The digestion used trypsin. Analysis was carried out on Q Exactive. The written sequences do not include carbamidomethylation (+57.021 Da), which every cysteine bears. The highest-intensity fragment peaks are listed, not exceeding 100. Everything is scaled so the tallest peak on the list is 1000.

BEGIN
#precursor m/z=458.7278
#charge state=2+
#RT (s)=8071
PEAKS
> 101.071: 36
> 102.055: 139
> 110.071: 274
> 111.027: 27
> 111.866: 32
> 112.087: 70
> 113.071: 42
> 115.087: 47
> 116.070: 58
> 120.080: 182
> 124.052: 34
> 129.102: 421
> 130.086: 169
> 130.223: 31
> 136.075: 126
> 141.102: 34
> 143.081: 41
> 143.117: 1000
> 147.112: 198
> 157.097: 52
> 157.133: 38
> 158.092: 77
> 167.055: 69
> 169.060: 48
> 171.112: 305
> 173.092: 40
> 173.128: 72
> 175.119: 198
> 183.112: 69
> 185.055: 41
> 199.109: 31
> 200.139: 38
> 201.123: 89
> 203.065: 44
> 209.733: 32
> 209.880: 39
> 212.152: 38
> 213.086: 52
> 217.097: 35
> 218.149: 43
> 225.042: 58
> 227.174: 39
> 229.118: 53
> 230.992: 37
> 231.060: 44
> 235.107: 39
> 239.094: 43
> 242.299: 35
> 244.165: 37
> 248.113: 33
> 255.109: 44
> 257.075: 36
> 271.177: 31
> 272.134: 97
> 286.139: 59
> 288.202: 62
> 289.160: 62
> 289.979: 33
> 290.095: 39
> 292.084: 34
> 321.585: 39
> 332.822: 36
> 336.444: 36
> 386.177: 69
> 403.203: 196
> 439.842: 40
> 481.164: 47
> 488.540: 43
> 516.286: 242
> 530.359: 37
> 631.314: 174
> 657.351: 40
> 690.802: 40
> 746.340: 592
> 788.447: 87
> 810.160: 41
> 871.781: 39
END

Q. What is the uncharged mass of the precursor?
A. 915.441 Da [(m/z − 1.00728) × 2].

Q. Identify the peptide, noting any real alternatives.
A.
#1 GLDDLNNR, 0.99

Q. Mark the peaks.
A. a2 at 143.117 | y6 at 746.340 | b2 at 171.112 | y4 at 516.286 | y1 at 175.119 | y3 at 403.203 | y5 at 631.314 | y2-NH3 at 272.134 | int(LD-CO) at 201.123 | y1-NH3 at 158.092 | imm R-NH3 at 112.087 | y3-NH3 at 386.177 | y2 at 289.160 | b3 at 286.139 | int(LD) at 229.118 | int(DD) at 231.060 | int(DD-CO) at 203.065

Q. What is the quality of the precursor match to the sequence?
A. Compared with the calculated m/z (458.7278), the error amounts to 0.0 ppm.

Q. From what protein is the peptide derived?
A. Fructose-bisphosphate aldolase (bma-aldo-1, A0A0H5S7G0), residues 127 to 134.